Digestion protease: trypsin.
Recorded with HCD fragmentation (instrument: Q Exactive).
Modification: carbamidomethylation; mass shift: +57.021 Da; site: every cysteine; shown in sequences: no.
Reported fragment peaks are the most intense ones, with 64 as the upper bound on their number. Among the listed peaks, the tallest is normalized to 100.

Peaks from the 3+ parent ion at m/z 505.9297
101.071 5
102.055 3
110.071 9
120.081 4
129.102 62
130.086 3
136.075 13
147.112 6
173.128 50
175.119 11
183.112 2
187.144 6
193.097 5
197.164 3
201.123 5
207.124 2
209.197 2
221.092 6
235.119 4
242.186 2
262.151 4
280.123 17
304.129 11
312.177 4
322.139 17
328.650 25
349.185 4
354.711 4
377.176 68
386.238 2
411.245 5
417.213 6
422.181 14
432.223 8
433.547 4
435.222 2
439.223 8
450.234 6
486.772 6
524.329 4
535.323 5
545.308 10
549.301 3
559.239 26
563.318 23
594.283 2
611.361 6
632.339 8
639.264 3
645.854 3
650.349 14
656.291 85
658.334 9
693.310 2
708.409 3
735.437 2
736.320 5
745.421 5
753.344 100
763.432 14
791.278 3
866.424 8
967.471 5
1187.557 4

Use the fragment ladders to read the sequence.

The precursor ion (m/z 505.9297, charge 3+) has a neutral mass of 1514.767 Da.

Beginning at water plus a proton (19.018), read the y ions from the C-terminus:
y1 175.119: +156.101 = R
y2 262.151: +87.032 = S
y3 422.181: +160.030 = C(+57.02)
y4 559.239: +137.058 = H
y5 656.291: +97.052 = P
y6 753.344: +97.053 = P
y7 866.424: +113.080 = L/I
y8 967.471: +101.047 = T
y10 1187.557: +220.086 = possibly G + Y (order not shown)
From the last y ion up to MH+: 328.22 = residues not identified by this step

b series, N-terminal residue first, counted from a proton (1.007):
b2 201.123: +200.116 = possibly L/I + S, or T + V (order not shown)
b4 386.238: +185.115 = possibly G + K (order not shown)
b5 549.301: +163.063 = Y
b6 650.349: +101.048 = T
b7 763.432: +113.083 = L/I

Joining the ladders at b 201.123 and y 1187.557: 128.10 = K
Joining the ladders at b 386.238 and y 1187.557: 57.01 = G

The steps fix [gap 200.116]KGYTLPPHCSR, where a mass stands for residues that they leave open. Any L could be I.

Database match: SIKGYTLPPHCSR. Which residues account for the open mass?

Gap 200.116 -> SI (200.116)
The peptide's calculated mass is 1514.766 Da.

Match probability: 99%
Explained peaks:
110.071,imm. H
136.075,imm. Y
173.128,a2
175.119,y1
183.112,b2-H2O
193.097,internal GY-CO
201.123,b2
207.124,internal PH-CO
221.092,internal GY
235.119,internal PH
242.186,internal IK
262.151,y2
280.123,y4++
304.129,internal GYT-H2O
322.139,internal GYT
328.650,y5++
349.185,internal KGY
377.176,y6++
386.238,b4
422.181,y3
435.222,internal GYTL
439.223,y11+++
450.234,internal KGYT
549.301,b5
559.239,y4
594.283,y10++
632.339,b6-H2O
639.264,y5-NH3
650.349,b6
656.291,y5
658.334,y11++
735.437,a7
736.320,y6-NH3
745.421,b7-H2O
753.344,y6
763.432,b7
866.424,y7
967.471,y8
1187.557,y10